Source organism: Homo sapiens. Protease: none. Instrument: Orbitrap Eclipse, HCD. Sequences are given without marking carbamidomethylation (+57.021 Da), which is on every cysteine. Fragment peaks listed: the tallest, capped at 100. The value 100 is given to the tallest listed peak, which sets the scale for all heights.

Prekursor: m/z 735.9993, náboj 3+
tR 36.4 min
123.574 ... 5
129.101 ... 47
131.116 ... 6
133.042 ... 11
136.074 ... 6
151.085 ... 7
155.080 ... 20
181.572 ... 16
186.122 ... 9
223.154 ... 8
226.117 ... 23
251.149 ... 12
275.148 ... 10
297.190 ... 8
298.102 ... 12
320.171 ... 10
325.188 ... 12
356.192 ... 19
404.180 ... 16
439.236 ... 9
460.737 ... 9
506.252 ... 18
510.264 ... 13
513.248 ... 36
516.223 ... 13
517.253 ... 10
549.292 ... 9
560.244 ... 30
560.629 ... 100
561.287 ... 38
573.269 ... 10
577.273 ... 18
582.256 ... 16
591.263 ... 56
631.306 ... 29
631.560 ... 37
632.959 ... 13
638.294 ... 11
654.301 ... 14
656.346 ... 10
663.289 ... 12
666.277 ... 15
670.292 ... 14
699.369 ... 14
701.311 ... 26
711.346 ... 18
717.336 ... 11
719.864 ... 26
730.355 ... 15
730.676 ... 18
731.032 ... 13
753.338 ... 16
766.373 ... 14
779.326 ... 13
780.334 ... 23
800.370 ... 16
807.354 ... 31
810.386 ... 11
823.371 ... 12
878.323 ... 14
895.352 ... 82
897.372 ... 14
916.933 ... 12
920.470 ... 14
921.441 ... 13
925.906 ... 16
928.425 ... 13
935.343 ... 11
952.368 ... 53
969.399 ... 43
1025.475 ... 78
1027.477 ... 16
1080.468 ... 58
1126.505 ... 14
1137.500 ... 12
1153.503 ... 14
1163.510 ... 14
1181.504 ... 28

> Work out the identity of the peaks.
y3+ +HLS (356.19); y4+ +C (516.22); y6+ +NA (701.31); y7+ +V (800.37); y9+ +GA (928.43); y10+ +P (1025.48); y10++ (513.25); b2+ +RY (320.17); b3+ +W (506.25); b4+ +C (666.28); b5+ +N (780.33); b6+ +D (895.35); b7+ +G (952.37); b8+ +K (1080.47); b9+ +T (1181.50); b9++ (591.26); b13++ (753.34); b14++ +N (810.39); b16++ +AC (925.91); b6-NH3+ (878.32); b7-NH3+ (935.34); b9-H2O+ (1163.51); b9-H2O++ (582.26); internal PG (155.08); internal GK (186.12); internal HL-CO (223.15); internal PGA (226.12); internal HL (251.15); internal PGAV (325.19); internal PGAVNA (510.26); imm(C(cam)) (133.04); imm(Y) (136.07)

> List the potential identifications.
RYWCNDGKTPGAVNACHLS
Probability correct: 0.99